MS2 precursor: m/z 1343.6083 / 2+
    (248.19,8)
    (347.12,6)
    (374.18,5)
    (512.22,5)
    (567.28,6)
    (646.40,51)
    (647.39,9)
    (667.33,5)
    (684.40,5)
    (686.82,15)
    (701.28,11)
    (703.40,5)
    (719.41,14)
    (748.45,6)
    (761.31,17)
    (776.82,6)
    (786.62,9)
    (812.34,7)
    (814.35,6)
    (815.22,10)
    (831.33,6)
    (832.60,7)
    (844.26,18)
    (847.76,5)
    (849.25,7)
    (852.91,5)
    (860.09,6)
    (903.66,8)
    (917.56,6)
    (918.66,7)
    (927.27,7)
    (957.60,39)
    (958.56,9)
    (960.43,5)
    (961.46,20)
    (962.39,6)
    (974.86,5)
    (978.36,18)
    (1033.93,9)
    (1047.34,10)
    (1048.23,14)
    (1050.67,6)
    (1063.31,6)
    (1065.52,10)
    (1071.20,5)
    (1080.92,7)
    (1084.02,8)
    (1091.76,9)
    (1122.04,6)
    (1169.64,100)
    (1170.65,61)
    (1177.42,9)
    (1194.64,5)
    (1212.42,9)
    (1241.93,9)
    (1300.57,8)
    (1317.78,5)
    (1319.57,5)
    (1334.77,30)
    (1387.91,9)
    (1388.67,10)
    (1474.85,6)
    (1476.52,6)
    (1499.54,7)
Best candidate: QFDEESLESFSSMPDPVDPTTVTK
Conf.: 99%
Modifications: none | Monoisotopic mass: 2685.2004 Da | Bonds covered: 12 of 23 | Protein match: Pericentriolar material 1 protein (PCM1, Q15154) | Location: 1252-1275 | Observed mass: 2685.202 Da | Stretches of unproven order: Q1-E4, E5-L7, P14-D15, P16-V17, P19-T21, V22-K24
Fragment annotation:
- 248.19: y2+ or a2+
- 347.12: y3+
- 374.18: b3-NH3+
- 646.40: y6+
- 647.39: y6+ isotope
- 719.41: b6-NH3+
- 761.31: y7+
- 831.33: b7-H2O+
- 849.25: b7+
- 957.60: y9+
- 958.56: y9+ isotope
- 960.43: b8-H2O+
- 961.46: b8-NH3+
- 962.39: b8-NH3+ isotope
- 978.36: b8+
- 1047.34: b9-H2O+
- 1065.52: b9+
- 1084.02: y20++
- 1169.64: y11+
- 1170.65: y11+ isotope
- 1194.64: b10-H2O+
- 1212.42: b10+
- 1300.57: y12+
- 1334.77: p-H2O++
- 1387.91: y13+
- 1474.85: y14+
- 1499.54: b13-H2O+

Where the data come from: The sample material stems from Homo sapiens. Sample conditions: strain: HEK293 Flp-In T-REx; material: centrosome-nucleus complexes; extract: streptavidin pull-down (BioID). The protease used was trypsin. Mass spectrometer Orbitrap Fusion, fragmentation CID. Fragments were measured at unit resolution, so match them within 0.5 m/z.